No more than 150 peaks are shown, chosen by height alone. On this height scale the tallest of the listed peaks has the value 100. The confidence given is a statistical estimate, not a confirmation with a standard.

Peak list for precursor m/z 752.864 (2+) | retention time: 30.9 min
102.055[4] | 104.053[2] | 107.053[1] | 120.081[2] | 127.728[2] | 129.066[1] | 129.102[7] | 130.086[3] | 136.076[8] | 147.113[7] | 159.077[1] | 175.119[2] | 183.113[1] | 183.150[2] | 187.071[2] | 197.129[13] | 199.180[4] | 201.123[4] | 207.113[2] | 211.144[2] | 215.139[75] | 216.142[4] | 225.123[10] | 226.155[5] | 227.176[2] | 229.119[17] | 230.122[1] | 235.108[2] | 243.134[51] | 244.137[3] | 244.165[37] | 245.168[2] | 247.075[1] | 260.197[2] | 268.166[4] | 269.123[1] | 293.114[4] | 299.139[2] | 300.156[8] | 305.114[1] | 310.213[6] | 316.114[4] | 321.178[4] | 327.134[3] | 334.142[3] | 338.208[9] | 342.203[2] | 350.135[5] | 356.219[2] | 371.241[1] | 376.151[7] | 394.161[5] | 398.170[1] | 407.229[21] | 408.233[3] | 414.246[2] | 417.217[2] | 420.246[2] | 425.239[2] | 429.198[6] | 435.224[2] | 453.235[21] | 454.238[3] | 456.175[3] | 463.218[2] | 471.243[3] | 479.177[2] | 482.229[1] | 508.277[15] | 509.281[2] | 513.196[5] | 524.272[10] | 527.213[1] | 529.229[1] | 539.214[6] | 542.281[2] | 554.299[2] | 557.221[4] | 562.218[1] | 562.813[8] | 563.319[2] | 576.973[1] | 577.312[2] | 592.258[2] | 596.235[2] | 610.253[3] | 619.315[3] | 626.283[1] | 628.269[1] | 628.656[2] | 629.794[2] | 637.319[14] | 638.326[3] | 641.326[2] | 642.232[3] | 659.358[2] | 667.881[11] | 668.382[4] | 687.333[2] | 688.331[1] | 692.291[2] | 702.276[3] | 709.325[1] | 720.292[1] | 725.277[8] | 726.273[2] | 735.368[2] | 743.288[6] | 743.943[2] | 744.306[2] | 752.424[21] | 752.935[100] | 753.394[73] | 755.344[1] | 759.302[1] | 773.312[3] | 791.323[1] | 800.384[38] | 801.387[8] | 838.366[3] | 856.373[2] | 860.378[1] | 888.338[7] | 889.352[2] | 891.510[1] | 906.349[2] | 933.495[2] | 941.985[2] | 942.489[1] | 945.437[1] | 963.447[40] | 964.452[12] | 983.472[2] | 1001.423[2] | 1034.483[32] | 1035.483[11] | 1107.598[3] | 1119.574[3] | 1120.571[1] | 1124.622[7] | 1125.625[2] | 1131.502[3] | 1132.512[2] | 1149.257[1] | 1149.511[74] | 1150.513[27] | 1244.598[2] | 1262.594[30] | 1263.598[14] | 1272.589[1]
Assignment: ELIDAYYETYPK
Confidence: confident, 99%
Modifications: none
Chemical formula: C71H101N13O23
Theoretical neutral mass: 1503.7133 Da
Matched intensity: 63%
Bonds covered: 10 of 11
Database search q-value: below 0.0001
From protein: DNA polymerase I (polA, F0RC33)
Protein positions: 804-815
Organism: Cellulophaga lytica
Measured neutral mass: 1503.713 Da
Matched peaks:
- a1+, 102.055
- y1-H2O+, 129.102
- y1-NH3+, 130.086
- Y immonium, 136.076
- y1+, 147.113
- internal-DA-CO, 159.077
- internal-DA, 187.071
- internal-LI-CO, 199.180
- internal-ID-CO, 201.123
- internal-AY-CO, 207.113
- a2+, 215.139
- a2+ 13C, 216.142
- b2-H2O+, 225.123
- y2-H2O+, 226.155
- internal-LI, 227.176
- internal-ID, 229.119
- internal-ID 13C, 230.122
- internal-AY, 235.108
- b2+, 243.134
- b2+ 13C, 244.137
- y2+, 244.165
- y2+ 13C, 245.168
- internal-YE, 293.114
- internal-YY-CO, 299.139
- internal-IDA, 300.156
- internal-YY, 327.134
- b3-H2O+, 338.208
- internal-LID, 342.203
- internal-DAY, 350.135
- b3+, 356.219
- internal-YET-H2O, 376.151
- internal-YET, 394.161
- internal-AYY, 398.170
- y3+, 407.229
- y3+ 13C, 408.233
- b4-H2O+, 453.235
- b4-H2O+ 13C, 454.238
- internal-YYE, 456.175
- internal-IDAY, 463.218
- b4+, 471.243
- y7++, 482.229
- y4+, 508.277
- y4+ 13C, 509.281
- internal-DAYY, 513.196
- b5-H2O+, 524.272
- internal-AYYE, 527.213
- b5+, 542.281
- internal-YYET, 557.221
- y5-H2O+, 619.315
- y5+, 637.319
- y5+ 13C, 638.326
- b6-H2O+, 687.333
- b6-H2O+ 13C, 688.331
- y6+, 800.384
- y6+ 13C, 801.387
- y7-H2O+, 945.437
- y7+, 963.447
- y7+ 13C, 964.452
- y8+, 1034.483
- y8+ 13C, 1035.483
- y9-H2O+, 1131.502
- y9-H2O+ 13C, 1132.512
- y9+, 1149.511
- y9+ 13C, 1150.513
- y10+, 1262.594
- y10+ 13C, 1263.598

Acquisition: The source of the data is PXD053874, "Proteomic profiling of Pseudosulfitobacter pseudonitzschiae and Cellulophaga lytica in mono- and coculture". The study covers Cellulophaga lytica and Pseudosulfitobacter pseudonitzschiae. Sample details: material: cells from agar colonies; medium: RMAR agar (1.2% agar). Proteins were cut into peptides with trypsin. The fragmentation method was HCD, and the measurements were made on Orbitrap Exploris 480.